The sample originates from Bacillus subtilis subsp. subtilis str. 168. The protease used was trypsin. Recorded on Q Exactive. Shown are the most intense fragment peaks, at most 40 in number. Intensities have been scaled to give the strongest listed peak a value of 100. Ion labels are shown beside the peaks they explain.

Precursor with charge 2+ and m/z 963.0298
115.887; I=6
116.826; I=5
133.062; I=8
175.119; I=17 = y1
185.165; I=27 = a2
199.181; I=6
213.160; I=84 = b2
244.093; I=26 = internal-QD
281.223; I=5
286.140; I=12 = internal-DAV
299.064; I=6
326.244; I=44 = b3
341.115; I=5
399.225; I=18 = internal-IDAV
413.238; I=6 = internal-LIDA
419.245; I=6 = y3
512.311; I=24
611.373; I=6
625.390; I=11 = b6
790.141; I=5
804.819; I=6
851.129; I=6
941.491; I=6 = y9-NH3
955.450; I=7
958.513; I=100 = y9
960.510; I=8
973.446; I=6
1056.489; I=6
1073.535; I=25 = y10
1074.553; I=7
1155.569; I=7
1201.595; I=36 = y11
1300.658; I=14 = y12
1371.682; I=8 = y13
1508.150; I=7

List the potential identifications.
{"VLLIDAVQDPGNLGTMIR": "almost certain"}

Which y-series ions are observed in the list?
y1, y3, y9, y10, y11, y12 and y13.

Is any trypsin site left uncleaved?
Missed cleavages: none.